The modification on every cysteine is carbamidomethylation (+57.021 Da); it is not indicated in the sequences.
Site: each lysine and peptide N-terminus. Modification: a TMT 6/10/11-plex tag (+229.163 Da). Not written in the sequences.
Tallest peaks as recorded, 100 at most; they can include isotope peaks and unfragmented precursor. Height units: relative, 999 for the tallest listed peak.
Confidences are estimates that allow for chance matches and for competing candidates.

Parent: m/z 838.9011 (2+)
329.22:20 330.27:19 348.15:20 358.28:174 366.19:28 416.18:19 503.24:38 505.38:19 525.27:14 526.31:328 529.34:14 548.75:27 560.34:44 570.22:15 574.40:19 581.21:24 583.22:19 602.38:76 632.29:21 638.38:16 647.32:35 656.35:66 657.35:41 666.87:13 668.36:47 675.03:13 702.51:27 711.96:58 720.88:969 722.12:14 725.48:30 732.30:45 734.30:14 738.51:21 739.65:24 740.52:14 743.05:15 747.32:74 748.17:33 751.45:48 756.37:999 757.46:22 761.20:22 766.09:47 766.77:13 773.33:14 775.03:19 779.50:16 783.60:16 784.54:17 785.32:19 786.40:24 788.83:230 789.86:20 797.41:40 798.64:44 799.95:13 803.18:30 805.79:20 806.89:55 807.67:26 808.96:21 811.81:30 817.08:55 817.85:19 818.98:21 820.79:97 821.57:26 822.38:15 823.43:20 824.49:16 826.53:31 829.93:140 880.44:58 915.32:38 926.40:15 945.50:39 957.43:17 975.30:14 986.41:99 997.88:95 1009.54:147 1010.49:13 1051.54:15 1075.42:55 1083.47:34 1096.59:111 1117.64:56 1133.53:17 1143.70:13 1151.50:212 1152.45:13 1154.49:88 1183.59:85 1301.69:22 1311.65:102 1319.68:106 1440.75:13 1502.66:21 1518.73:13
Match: QPAPQEESSQEAF (99%)
Intensity explained: 27%
Bond coverage: 8 of 12
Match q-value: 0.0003
From protein: Elongation factor-like GTPase 1 (Efl1, A6JCK4)
Position in protein: 493-505
Organism: Rattus norvegicus
Neutral mass: 1675.788 Da
Peak labels: 366.19: y_3; 581.21: y_5; 668.36: y_6; 797.41: y_7; 1151.50: y_10; 1319.68: y_12; 358.28: b_1; 526.31: b_3; 751.45: b_5; 880.44: b_6; 1009.54: b_7; 1096.59: b_8; 1183.59: b_9; 1311.65: b_10; 1301.69: y_12-H2O; 829.93: p-H2O 2+; 1010.49: b_7 isotope; 1152.45: y_10 isotope

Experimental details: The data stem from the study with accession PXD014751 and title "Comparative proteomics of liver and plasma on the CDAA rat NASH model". The sample material stems from Rattus norvegicus. Sample conditions: strain: Han Wistar (RjHan:WI); time: 12 weeks on diet; diet: CDAA and CSAA animals mixed in one TMT plex. The peptides result from digestion with trypsin. Which instrument and fragmentation? Orbitrap Fusion Lumos and CID. The fragment scans are low resolution (about ±0.5 m/z).